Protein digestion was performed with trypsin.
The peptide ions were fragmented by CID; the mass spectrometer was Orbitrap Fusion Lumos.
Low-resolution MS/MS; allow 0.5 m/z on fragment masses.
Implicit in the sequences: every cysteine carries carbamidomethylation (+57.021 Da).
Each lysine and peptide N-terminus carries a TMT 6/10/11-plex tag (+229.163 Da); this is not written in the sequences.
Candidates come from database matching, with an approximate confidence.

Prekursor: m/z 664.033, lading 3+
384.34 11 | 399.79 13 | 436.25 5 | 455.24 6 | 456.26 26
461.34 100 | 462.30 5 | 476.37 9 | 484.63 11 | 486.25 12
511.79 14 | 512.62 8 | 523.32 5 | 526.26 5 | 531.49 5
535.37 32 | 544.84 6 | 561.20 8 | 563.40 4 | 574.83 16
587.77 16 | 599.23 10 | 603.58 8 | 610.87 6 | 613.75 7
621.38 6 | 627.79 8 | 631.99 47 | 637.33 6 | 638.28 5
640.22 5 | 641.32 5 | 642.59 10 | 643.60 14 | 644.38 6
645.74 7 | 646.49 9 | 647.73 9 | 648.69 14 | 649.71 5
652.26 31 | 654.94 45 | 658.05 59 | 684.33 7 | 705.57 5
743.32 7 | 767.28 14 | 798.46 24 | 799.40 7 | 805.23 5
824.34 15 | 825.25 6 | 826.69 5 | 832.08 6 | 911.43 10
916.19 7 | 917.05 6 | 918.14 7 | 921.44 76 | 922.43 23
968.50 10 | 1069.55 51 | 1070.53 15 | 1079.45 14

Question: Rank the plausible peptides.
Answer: PQTQNLGTPGPALSHSR - very strong

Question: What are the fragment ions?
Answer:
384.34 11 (y7++) | 399.79 13 (n/a) | 436.25 5 (n/a) | 455.24 6 (b2) | 456.26 26 (n/a)
461.34 100 (y9++) | 462.30 5 (n/a) | 476.37 9 (n/a) | 484.63 11 (n/a) | 486.25 12 (y4)
511.79 14 (y10++) | 512.62 8 (n/a) | 523.32 5 (n/a) | 526.26 5 (n/a) | 531.49 5 (n/a)
535.37 32 (b8++) | 544.84 6 (n/a) | 561.20 8 (n/a) | 563.40 4 (n/a) | 574.83 16 (b9-H2O++)
587.77 16 (n/a) | 599.23 10 (y5) | 603.58 8 (b10-H2O++) | 610.87 6 (n/a) | 613.75 7 (n/a)
621.38 6 (n/a) | 627.79 8 (n/a) | 631.99 47 (n/a) | 637.33 6 (n/a) | 638.28 5 (n/a)
640.22 5 (n/a) | 641.32 5 (n/a) | 642.59 10 (n/a) | 643.60 14 (n/a) | 644.38 6 (n/a)
645.74 7 (n/a) | 646.49 9 (n/a) | 647.73 9 (n/a) | 648.69 14 (n/a) | 649.71 5 (n/a)
652.26 31 (n/a) | 654.94 45 (n/a) | 658.05 59 (p-H2O+++) | 684.33 7 (b4) | 705.57 5 (n/a)
743.32 7 (n/a) | 767.28 14 (y7) | 798.46 24 (b5) | 799.40 7 (b5 M+1) | 805.23 5 (n/a)
824.34 15 (y8) | 825.25 6 (y8 M+1) | 826.69 5 (n/a) | 832.08 6 (n/a) | 911.43 10 (b6)
916.19 7 (n/a) | 917.05 6 (n/a) | 918.14 7 (n/a) | 921.44 76 (y9) | 922.43 23 (y9 M+1)
968.50 10 (b7) | 1069.55 51 (b8) | 1070.53 15 (b8 M+1) | 1079.45 14 (y11)